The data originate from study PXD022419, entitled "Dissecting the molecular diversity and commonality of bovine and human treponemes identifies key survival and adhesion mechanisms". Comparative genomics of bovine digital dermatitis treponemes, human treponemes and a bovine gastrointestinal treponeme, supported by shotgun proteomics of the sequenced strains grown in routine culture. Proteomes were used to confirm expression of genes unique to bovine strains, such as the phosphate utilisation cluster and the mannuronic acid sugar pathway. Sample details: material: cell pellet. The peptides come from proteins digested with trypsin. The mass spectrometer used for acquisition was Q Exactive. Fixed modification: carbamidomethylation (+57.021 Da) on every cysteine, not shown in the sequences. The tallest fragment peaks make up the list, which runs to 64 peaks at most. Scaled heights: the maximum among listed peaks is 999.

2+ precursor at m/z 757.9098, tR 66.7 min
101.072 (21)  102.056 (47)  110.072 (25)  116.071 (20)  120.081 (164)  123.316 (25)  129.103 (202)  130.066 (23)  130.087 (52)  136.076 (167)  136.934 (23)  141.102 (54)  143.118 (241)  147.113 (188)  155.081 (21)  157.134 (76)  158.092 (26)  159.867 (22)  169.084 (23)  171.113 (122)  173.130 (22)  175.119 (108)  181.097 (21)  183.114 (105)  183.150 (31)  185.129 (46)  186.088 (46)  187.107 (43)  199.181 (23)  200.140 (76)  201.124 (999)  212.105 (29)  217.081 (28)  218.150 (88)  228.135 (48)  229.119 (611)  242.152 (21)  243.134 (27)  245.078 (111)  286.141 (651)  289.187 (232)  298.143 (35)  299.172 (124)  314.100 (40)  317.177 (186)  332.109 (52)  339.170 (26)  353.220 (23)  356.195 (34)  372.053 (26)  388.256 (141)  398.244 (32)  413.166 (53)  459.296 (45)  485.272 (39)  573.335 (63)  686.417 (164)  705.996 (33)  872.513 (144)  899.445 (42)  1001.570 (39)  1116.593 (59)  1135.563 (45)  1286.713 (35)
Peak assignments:
102.056,immonium E
129.103,y1-H2O
130.087,y1-NH3
143.118,int LG-CO
147.113,y1
158.092,int NA-CO
171.113,int LG
186.088,int NA
187.107,int SV
200.140,y2-H2O
201.124,a2
217.081,int ES
218.150,y2
228.135,int LN
229.119,b2
242.152,int AVA
245.078,int DE
286.141,b3
289.187,y3
299.172,int LNA
314.100,int DES-H2O
332.109,int DES
356.195,int NAVA
388.256,y4
398.244,int VLNA
459.296,y5
573.335,y6
686.417,y7
872.513,y9
1001.570,y10
1116.593,y11
Sequence: DLGLDESVLNAVAAK
Match probability: 99%
PTMs: none; Formula: C65H111N17O24; Calculated mass: 1513.7988 Da; Mass error: +4.1 ppm; Explained intensity: 75%; Bonds covered: 12 of 14; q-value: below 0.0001; Protein: RNA helicase (HMPREF9195_00516, A0AA87NNH3); Precursor neutral mass: 1513.805 Da; Residues whose order the peaks leave open: D1-L2, S7-V8